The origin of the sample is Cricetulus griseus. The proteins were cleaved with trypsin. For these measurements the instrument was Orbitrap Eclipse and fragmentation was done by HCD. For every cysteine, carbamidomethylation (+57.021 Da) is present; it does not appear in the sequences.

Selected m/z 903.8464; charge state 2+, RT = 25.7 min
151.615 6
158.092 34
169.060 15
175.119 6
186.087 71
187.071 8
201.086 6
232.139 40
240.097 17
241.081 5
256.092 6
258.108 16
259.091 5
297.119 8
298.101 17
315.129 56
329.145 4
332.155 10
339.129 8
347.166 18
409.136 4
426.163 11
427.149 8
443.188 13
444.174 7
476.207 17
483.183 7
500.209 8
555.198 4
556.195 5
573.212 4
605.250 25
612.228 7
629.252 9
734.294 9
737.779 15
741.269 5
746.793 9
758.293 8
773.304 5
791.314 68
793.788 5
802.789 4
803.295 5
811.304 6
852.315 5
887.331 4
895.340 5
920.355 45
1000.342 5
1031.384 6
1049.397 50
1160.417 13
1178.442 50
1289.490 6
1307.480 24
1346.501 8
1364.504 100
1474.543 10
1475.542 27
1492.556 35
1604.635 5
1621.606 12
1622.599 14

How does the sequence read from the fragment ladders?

Neutral mass 1805.678 Da (precursor m/z 903.8464, 2+).

y series, reading in from the C-terminus, initial value water plus a proton (19.018):
y1 175.119: +156.101 = R
y2 232.139: +57.020 = G
y3 347.166: +115.027 = D
y4 476.207: +129.041 = E
y5 605.250: +129.043 = E
y6 734.294: +129.044 = E
y7 791.314: +57.020 = G
y8 920.355: +129.041 = E
y9 1049.397: +129.042 = E
y10 1178.442: +129.045 = E
y11 1307.480: +129.038 = E
y12 1364.504: +57.024 = G
y13 1492.556: +128.052 = Q
y14 1621.606: +129.050 = E
From the last y ion to the intact peptide (MH+): 185.08 = a gap that fits A + N, or G + Q (order open)

The b ions, taken from the N-terminus, build up from a proton (1.007):
b2 186.087: +185.080 = a gap that fits A + N, or G + Q (order open)
b3 315.129: +129.042 = E
b4 443.188: +128.059 = Q
b5 500.209: +57.021 = G
b6 629.252: +129.043 = E
b7 758.293: +129.041 = E
b8 887.331: +129.038 = E

Reading, N- to C-terminus: [185.080]EQGEEEEGEEEDGR (unresolved stretches are given as masses).

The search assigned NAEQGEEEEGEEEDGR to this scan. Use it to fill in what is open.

The gap of 185.080 is NA, calculated 185.080.
The whole peptide comes to 1805.682 Da, against 1805.678 measured.

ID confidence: 0.99
Labelled peaks: {"175.119": "y1", "232.139": "y2", "347.166": "y3", "476.207": "y4", "605.250": "y5", "734.294": "y6", "791.314": "y7", "920.355": "y8", "1049.397": "y9", "1178.442": "y10", "1307.480": "y11", "1364.504": "y12", "1492.556": "y13", "1621.606": "y14", "811.304": "y14++", "186.087": "b2", "315.129": "b3", "443.188": "b4", "500.209": "b5", "629.252": "b6", "758.293": "b7", "887.331": "b8", "773.304": "y7-H2O", "1031.384": "y9-H2O", "1346.501": "y12-H2O", "1474.543": "y13-H2O", "1475.542": "y13-NH3", "737.779": "y13-H2O++", "802.789": "y14-NH3++", "169.060": "b2-NH3", "297.119": "b3-H2O", "298.101": "b3-NH3", "426.163": "b4-NH3", "483.183": "b5-NH3", "612.228": "b6-NH3", "741.269": "b7-NH3", "158.092": "a2", "895.340": "prec-NH3++", "187.071": "int(GE)", "201.086": "int(AE)", "240.097": "int(EQ-H2O)", "241.081": "int(EE-H2O)", "258.108": "int(EQ)", "259.091": "int(EE)", "329.145": "int(AEQ)", "444.174": "int(EQGE)", "803.295": "y14-NH3++ isotope", "1622.599": "y14 isotope"}